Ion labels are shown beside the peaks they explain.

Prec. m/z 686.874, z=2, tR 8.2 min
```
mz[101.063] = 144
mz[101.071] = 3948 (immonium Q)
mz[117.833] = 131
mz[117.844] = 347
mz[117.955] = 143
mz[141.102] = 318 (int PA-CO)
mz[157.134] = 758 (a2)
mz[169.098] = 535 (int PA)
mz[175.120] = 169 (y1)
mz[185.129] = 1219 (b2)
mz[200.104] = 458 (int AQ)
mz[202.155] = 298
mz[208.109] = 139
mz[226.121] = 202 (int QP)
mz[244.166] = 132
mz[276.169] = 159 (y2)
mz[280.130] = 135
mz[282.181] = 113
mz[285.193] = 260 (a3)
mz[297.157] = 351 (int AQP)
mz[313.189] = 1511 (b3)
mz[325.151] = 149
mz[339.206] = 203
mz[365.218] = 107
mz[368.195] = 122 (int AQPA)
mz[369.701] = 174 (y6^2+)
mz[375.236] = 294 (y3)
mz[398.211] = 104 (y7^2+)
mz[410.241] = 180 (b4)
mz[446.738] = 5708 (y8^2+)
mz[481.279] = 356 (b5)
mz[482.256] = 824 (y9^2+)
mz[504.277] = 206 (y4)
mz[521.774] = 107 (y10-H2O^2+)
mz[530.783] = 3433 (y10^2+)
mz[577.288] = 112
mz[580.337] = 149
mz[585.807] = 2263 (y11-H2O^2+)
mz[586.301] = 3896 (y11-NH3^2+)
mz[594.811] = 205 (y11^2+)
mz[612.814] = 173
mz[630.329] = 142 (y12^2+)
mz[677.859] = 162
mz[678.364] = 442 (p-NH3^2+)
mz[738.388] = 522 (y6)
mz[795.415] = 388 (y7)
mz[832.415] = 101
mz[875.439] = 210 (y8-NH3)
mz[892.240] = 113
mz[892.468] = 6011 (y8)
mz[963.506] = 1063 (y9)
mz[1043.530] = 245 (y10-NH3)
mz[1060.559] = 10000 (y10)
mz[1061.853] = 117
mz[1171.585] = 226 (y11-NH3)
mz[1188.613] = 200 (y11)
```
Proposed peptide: LAQPAPGPHEVTR
Match confidence: high, 99%
Modifications: none
Theoretical neutral mass: 1371.7259 Da
Explained intensity: 94%
Cleavages seen: 11 of 12
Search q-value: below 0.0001
Protein: Small acid-soluble spore protein, alpha/beta-type, conserved site (DEACI_0550, A0A8S0W237)
Protein's organism: Acididesulfobacillus acetoxydans
Order taken from the database: P8-H9

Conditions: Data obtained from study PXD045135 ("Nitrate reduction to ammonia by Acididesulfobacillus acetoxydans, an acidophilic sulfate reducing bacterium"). Sample origin: Acididesulfobacillus acetoxydans. Conditions of this sample: strain: DSM 29876; material: cells; medium: anoxic basal medium with glycerol and yeast extract; time: mid-exponential phase; treatment: sulfate as electron acceptor (20 mM sulfate). Digestion of the proteins employed trypsin. Data were collected with HCD fragmentation on Orbitrap Exploris 480.